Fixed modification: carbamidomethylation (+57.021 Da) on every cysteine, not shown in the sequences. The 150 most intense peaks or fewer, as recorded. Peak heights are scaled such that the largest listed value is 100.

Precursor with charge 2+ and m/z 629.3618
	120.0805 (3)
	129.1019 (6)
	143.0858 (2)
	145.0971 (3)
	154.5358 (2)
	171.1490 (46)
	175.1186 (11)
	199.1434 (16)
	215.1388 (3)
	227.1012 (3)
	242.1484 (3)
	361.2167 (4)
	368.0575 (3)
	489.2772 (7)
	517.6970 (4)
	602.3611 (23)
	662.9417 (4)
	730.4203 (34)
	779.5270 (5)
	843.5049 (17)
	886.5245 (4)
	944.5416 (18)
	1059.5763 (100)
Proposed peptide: VVDTLQLQSVR, probability 0.99
Modified residues: none; Molecular formula: C54H96N16O18; Calculated monoisotopic mass: 1256.7089 Da; Mass error: +0.2 ppm; Cleavages seen: 8 of 10; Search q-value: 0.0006
Fragment annotation:
175.1186  y1
361.2167  y3
489.2772  y4
602.3611  y5
730.4203  y6
843.5049  y7
944.5416  y8
1059.5763  y9
199.1434  b2
171.1490  a2
215.1388  internal TL
242.1484  internal LQ

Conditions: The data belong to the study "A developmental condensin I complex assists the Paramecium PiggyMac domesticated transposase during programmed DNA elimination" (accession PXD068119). The sample analysed here came from Paramecium tetraurelia. The sample was digested using trypsin. Run on timsTOF Pro 2.